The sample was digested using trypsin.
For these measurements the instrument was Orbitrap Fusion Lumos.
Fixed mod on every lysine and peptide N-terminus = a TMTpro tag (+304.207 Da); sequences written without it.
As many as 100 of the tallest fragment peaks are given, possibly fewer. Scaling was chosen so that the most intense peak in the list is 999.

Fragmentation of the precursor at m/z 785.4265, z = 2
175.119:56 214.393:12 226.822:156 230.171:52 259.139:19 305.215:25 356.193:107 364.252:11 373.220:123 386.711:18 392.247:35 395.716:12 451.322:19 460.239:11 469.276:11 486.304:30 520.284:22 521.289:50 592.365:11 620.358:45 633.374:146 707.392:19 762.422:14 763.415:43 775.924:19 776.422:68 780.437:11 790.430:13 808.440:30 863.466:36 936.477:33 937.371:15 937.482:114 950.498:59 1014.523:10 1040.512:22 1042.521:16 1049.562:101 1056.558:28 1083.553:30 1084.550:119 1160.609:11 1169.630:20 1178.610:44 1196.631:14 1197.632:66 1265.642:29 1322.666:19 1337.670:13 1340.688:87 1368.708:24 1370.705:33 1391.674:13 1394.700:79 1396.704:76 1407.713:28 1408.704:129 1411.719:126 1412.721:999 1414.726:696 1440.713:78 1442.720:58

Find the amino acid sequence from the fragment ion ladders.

Precursor: m/z 785.4265; charge: 2+; neutral mass: 1568.838 Da.

Here is the y series, read from the C-terminus and starting from water plus a proton (19.018):
y1 175.119: +156.101 = R
y3 373.220: +198.101 = tentatively P + T, order unknown
y4 486.304: +113.084 = L/I
y5 633.374: +147.070 = F
y6 762.422: +129.048 = E
y7 863.466: +101.044 = T
y8 950.498: +87.032 = S
y9 1049.562: +99.064 = V
y10 1178.610: +129.048 = a gap consistent with E
From the final y ion to the whole peptide (MH+): 391.24 = S with the terminal +304.21

b series, N-terminal residue first, counted from a proton (1.007):
b1 392.247: +391.240 = S with the terminal +304.21
b2 521.289: +129.042 = a gap consistent with E
b3 620.358: +99.069 = V
b4 707.392: +87.034 = S
b5 808.440: +101.048 = T
b6 937.482: +129.042 = E
b7 1084.550: +147.068 = F
b8 1197.632: +113.082 = L/I
Last b ion to MH+ minus water: 354.20 = a gap, not read here

What the steps support is S[129.042 Da]VSTEFL[198.101 Da]R; they leave the rest open. Leu and Ile weigh the same, so both are written L.

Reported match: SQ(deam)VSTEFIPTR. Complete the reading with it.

129.042: Q(deam), 129.043 by calculation
198.101: PT, 198.100 by calculation
Its calculated mass is 1568.837 Da, and the precursor gives 1568.838.

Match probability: 0.99
Fragment assignments:
y_1 175.119
y_2-NH3 259.139
intact tag 305.215
y_3-NH3 356.193
a_1 364.252
y_3 373.220
b_1 392.247
y_4-NH3 469.276
y_4 486.304
b_2 521.289
a_3 592.365
b_3 620.358
y_5 633.374
b_4 707.392
y_6 762.422
prec-H2O^2+ 776.422
b_5-H2O 790.430
b_5 808.440
y_7 863.466
b_6 937.482
y_8 950.498
y_9 1049.562
a_7 1056.558
b_7 1084.550
y_10 1178.610
b_8 1197.632